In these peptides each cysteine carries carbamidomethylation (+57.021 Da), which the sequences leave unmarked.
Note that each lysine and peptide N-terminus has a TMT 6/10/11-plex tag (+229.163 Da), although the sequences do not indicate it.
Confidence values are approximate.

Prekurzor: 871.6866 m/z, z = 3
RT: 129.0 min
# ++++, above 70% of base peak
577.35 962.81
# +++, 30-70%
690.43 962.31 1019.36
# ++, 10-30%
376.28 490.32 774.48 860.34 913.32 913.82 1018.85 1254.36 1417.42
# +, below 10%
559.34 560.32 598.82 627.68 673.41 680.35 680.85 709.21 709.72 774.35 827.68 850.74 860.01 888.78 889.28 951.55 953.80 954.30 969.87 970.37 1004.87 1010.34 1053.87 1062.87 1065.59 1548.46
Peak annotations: y1 376.28, y2 490.32, y3 577.35, y4 690.43, y6 951.55, y7 1065.59, y8^2+ 598.82, y9^2+ 680.35, b8 1254.36, b9 1417.42, b10 1548.46, y3-H2O 559.34, y3-NH3 560.32, y4-NH3 673.41, y9^2+ M+1 680.85
Leading candidate: NDS[Phospho]CS[Phospho]DDAYMNNFISNK (0.99)
PTMs: phosphorylation on S3 and phosphorylation on S5; Elemental formula: C96[13C]8H161N25[15N]2O43P2S2; Calculated mass: 2612.0367 Da; Explained intensity: 41%; Backbone bonds with an ion: 8 of 16; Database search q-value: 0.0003; Protein: Leucine-rich repeat protein (PF3D7_0612200, C6KSW6); Residues: 246-262; Organism: Plasmodium falciparum; Observed mass: 2612.038 Da

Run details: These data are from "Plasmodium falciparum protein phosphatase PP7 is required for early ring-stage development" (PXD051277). The biological source of the sample is Plasmodium falciparum 3D7. The sample: strain: 3D7 DiCre PP7-HA:loxP; material: schizonts (saponin-lysed parasite pellet); medium: RPMI 1640 with Albumax II in human erythrocytes; extract: SMOAC phosphopeptide enrichment, basic reversed-phase fractionation; tmt channels: vehicle (DMSO) vs rapamycin-induced PP7 disruption, 5 each; fraction: fraction 4. The digestion used trypsin. Instrument: Orbitrap Eclipse; fragmentation: CID.